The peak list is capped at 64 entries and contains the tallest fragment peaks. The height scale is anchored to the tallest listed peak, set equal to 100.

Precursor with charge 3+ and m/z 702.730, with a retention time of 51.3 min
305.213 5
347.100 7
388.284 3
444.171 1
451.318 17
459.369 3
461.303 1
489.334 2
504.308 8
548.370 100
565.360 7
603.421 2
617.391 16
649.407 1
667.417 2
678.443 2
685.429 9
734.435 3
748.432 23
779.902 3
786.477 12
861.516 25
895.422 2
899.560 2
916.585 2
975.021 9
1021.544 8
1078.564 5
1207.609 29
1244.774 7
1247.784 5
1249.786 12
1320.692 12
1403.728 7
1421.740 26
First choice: [TMTpro]-AQIMLC[Carbamidomethyl]GEITHPK[TMTpro]
Confidence: 99%
Molecular formula: C80[13C]14H158N20[15N]4O25S2; Calculated mass: 2105.1622 Da; Intensity explained: 83%; Cleavages seen: 11 of 12; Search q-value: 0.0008; Source protein: SPATS2-like protein (SPATS2L, Q9NUQ6); Protein positions: 346-358; Order not shown by the fragments: A1-Q2
Assignments: 305.21 -> whole tag | 347.10 -> internal C[Carbamidomethyl]GE | 451.32 -> y1 | 504.31 -> b2 | 548.37 -> y2 | 617.39 -> b3 | 667.42 -> y3-H2O | 685.43 -> y3 | 748.43 -> b4 | 779.90 -> b11^2+ | 786.48 -> y4 | 861.52 -> b5 | 899.56 -> y5 | 1021.54 -> b6 | 1078.56 -> b7 | 1207.61 -> b8 | 1320.69 -> b9 | 1403.73 -> b10-H2O | 1421.74 -> b10

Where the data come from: The specimen is from Homo sapiens. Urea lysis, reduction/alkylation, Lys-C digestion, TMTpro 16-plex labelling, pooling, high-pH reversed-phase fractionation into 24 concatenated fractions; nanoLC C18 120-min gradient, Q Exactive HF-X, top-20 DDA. Conditions of this sample: run type: fraction series; extract: whole proteome (no phospho-enrichment); tmt channels: vehicle (DMSO) or ALK inhibitor (AL1), monoculture or coculture with fibroblasts, 4 replicates each; fraction: 19.